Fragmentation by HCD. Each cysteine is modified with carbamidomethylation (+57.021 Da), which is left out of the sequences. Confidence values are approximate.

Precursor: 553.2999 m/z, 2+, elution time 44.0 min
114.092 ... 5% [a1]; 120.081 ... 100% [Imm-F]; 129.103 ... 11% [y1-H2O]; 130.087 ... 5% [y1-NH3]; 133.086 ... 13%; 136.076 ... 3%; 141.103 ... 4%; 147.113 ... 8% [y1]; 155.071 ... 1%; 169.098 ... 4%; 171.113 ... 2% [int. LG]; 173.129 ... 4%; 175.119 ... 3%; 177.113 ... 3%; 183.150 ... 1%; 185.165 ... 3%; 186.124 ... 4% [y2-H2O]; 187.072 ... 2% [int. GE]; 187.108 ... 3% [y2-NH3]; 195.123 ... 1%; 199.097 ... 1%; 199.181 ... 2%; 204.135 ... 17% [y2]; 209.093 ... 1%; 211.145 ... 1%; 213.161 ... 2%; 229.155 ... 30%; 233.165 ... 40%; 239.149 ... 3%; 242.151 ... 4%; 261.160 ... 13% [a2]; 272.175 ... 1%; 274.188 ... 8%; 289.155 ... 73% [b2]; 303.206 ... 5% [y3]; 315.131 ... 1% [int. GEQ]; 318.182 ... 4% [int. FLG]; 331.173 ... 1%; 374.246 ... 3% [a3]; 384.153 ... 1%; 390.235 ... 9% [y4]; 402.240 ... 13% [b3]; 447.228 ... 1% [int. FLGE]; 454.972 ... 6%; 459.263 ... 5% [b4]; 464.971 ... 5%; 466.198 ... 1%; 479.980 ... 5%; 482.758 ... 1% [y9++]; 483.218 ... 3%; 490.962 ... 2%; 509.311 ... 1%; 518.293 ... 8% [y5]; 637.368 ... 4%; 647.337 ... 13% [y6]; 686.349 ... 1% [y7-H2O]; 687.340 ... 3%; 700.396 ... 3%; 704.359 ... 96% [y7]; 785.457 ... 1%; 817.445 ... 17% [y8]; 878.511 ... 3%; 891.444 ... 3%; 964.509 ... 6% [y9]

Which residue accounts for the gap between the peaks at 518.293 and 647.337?
A gap of 129.044 fits glutamate (E), residue mass 129.043.

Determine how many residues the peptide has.
Residue count: 10.

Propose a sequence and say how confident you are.
[+42.0106]-VFLGEQSVGK
Confidence: 99%

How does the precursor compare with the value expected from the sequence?
The computed m/z is 553.2980; the error is therefore +3.4 ppm.